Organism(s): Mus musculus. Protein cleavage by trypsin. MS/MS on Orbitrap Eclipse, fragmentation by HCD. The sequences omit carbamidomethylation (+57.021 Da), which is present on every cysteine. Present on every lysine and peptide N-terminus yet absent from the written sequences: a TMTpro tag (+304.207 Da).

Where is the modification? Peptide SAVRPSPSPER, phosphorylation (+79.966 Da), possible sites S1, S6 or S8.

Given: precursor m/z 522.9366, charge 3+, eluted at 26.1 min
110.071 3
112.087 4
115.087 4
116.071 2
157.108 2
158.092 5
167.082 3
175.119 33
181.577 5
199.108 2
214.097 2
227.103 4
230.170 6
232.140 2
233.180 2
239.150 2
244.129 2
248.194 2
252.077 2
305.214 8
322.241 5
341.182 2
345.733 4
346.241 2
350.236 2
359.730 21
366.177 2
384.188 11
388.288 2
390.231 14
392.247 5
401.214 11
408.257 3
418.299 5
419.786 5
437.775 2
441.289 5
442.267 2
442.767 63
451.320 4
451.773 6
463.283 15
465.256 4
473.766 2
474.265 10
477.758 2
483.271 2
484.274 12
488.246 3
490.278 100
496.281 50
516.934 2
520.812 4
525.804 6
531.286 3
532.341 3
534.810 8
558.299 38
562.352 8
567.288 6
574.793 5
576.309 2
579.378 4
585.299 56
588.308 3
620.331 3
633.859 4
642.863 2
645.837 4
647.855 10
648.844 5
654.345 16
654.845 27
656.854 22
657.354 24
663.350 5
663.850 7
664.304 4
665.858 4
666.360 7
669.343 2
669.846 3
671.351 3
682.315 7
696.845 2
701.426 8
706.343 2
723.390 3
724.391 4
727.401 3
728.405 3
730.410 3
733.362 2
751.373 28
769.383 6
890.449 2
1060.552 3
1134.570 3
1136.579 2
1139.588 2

It is on S6, making the peptide SAVRPS(ph)PSPER. The site that agrees with y4 at 488.246 and y5 at 585.299 is S6 and not S8. Compatible with b4++ at 359.730, b2 at 463.283 and b3 at 562.352: S6. Not compatible: S1.

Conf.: 99%
Annotation: 112.087 [imm. R-NH3]; 157.108 [y1-H2O]; 158.092 [y1-NH3]; 175.119 [y1]; 199.108 [internal PE-CO]; 227.103 [internal PE]; 305.214 [cleaved tag]; 359.730 [b4++]; 384.188 [y3-NH3]; 392.247 [b1]; 401.214 [y3]; 408.257 [b5++]; 442.767 [b6-H3PO4++]; 463.283 [b2]; 488.246 [y4]; 490.278 [precursor-H3PO4+++]; 516.934 [precursor-H2O+++]; 534.810 [b8-H3PO4++]; 562.352 [b3]; 567.288 [y5-H2O]; 574.793 [b8-H2O++]; 585.299 [y5]; 647.855 [b10-H3PO4++]; 696.845 [b10++]; 701.426 [b4-NH3]; 751.373 [y7-H3PO4]